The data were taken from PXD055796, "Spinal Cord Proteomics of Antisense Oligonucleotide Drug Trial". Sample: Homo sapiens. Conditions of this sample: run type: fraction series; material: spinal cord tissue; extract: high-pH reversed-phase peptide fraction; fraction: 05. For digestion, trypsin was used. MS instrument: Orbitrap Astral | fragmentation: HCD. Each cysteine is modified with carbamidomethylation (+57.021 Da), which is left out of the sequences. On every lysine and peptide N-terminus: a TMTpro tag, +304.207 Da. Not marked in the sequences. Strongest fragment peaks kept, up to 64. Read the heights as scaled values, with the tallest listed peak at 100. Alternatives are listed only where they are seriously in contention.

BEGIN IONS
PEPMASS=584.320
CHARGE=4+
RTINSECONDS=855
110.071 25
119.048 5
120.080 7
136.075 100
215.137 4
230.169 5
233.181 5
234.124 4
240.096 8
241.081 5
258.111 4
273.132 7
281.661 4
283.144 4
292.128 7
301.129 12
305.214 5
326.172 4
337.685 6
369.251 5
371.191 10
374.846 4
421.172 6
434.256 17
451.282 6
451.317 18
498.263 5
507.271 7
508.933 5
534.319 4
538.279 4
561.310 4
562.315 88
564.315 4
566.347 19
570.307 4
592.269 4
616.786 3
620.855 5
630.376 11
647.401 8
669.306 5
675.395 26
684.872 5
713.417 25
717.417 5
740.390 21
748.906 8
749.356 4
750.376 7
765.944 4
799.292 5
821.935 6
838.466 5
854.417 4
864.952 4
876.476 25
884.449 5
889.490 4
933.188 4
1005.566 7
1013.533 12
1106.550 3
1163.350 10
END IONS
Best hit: EQLYQEIIHYFDK
Probability correct: 0.99
Other contenders: none
Mods: only the fixed ones
Theoretical neutral mass: 2333.2553 Da
Backbone bonds with an ion: 10 of 12
Neutral mass: 2333.251 Da
Residues whose order the peaks leave open: E6-I8
Assignments:
mz,ion
110.071,immonium H
120.080,immonium F
136.075,immonium Y
273.132,int. HY-CO
292.128,int. YQ
301.129,int. HY
305.214,whole tag
371.191,int. QEI
421.172,int. YQE
434.256,b1
451.317,y1
498.263,y5-H2O++
507.271,y5++
534.319,a2
562.315,b2
566.347,y2
647.401,a3
675.395,b3
684.872,y8++
713.417,y3
740.390,y9-NH3++
748.906,y9++
821.935,y10-NH3++
838.466,b4
876.476,y4
1013.533,y5